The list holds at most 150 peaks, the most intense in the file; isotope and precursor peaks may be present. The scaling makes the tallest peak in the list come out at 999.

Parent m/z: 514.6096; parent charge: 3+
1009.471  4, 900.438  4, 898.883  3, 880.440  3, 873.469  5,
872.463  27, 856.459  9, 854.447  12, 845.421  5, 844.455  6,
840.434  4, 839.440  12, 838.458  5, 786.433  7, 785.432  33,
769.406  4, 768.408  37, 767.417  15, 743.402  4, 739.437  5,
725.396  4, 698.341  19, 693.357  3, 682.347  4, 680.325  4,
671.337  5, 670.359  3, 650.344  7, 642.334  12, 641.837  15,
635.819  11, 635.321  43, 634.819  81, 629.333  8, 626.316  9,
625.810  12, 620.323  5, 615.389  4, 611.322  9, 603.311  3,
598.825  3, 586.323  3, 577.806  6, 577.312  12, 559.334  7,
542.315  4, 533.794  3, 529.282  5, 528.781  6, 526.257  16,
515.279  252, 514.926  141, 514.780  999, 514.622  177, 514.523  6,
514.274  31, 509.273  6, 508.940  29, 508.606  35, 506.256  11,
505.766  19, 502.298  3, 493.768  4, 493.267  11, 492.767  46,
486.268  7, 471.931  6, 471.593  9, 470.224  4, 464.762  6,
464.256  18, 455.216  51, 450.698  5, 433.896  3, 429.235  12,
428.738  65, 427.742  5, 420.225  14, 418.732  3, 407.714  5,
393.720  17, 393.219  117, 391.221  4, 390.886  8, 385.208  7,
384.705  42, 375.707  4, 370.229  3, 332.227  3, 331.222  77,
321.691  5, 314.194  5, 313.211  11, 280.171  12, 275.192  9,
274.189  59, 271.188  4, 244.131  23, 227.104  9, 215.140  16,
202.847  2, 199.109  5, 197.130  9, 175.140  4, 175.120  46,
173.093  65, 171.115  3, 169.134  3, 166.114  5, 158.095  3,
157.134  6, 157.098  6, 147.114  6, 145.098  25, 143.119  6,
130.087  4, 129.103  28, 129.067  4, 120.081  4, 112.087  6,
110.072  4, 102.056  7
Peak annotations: y1 +R = 175.120 | y2 +V = 274.189 | y4 +PD = 486.268 | y5²⁺ +R = 321.691 | y7²⁺ +GD = 407.714 | y9²⁺ +LR = 542.315 | y10³⁺ +S = 390.886 | y11²⁺ +E = 650.344 | y11³⁺ = 433.896 | y12³⁺ +I = 471.593 | b7 = 785.432 | b7²⁺ = 393.219 | b8 +D = 900.438 | b9²⁺ +R = 528.781 | b10²⁺ +P = 577.312 | b11²⁺ +D = 634.819 | y1-NH3 = 158.095 | y9-NH3²⁺ = 533.794 | y11-NH3²⁺ = 641.837 | b7-H2O = 767.417 | b7-NH3²⁺ = 384.705 | b11-H2O²⁺ = 625.810 | a1 = 102.056 | a2 = 215.140 | p-H2O³⁺ = 508.606 | immonium R-NH3 = 112.087 | y2+i = 275.192 | b7-NH3²⁺+i = 385.208 | y10³⁺+i = 391.221 | b7²⁺+i = 393.720 | y12³⁺+i = 471.931 | p-H2O³⁺+i = 508.940 | p-H2O³⁺+2i = 509.273 | b9²⁺+i = 529.282 | b11-H2O²⁺+i = 626.316 | b11²⁺+i = 635.321 | b11²⁺+2i = 635.819 | y11-NH3²⁺+i = 642.334 | b7+i = 786.433
First choice: EIESLRGDRPDVR
P(correct): 98%
Not ruled out: none in contention
Monoisotopic mass: 1540.7958 Da
Mass error: +7.3 ppm
Cleavages seen: 11 of 12
Stretches of unproven order: L5-R6

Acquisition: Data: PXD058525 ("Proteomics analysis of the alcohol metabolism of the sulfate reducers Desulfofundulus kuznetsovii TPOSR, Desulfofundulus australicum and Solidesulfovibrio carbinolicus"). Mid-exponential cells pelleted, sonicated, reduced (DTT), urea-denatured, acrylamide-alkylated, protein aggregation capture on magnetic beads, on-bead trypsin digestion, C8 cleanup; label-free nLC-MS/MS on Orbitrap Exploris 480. Proteolysis was carried out with trypsin. How were the spectra acquired? On Orbitrap Exploris 480, using HCD.